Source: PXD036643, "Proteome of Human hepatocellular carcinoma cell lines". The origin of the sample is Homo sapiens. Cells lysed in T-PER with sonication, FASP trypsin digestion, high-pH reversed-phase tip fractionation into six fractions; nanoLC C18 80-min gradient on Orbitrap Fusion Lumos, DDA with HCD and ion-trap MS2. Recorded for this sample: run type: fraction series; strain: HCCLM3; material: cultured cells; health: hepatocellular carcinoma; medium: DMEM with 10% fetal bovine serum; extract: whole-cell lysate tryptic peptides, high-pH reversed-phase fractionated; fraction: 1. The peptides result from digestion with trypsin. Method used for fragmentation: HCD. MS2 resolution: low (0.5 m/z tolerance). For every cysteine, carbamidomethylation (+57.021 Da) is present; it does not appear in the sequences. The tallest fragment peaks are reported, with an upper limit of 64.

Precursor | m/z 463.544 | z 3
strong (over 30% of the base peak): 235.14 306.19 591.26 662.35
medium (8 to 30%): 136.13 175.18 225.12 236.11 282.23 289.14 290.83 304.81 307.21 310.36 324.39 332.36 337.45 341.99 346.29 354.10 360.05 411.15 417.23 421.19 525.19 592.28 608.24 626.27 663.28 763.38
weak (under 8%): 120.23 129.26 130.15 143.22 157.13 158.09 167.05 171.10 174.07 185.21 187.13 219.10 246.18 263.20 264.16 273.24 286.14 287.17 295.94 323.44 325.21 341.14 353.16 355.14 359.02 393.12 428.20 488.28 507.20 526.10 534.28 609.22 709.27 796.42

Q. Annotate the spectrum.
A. y(1)-18 (157.13) | y(1)-17 (158.09) | y(1) (175.18) | b(2) (225.12) | y(2)-17 (289.14) | b(6)-18^2 (304.81) | y(2) (306.19) | b(3) (354.10) | b(4)-18 (393.12) | b(4) (411.15) | y(3) (421.19) | b(9)^2 (428.20) | b(5)-18 (507.20) | b(5) (525.19) | b(5) 13C (526.10) | y(4) (534.28) | y(5) (591.26) | y(5) 13C (592.28) | b(6)-18 or b(12)^2 (608.24) | b(6) or y(12)^2 (626.27) | y(6) (662.35) | y(6) 13C (663.28) | b(7)-18 (709.27) | y(7) (763.38)

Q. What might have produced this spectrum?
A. HSEGNTTAGLDMR (99%)

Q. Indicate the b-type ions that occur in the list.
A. b2, b3, b4, b5 and b9.

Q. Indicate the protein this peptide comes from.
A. T-complex protein 1 subunit beta (CCT2, P78371), residues 469 to 481.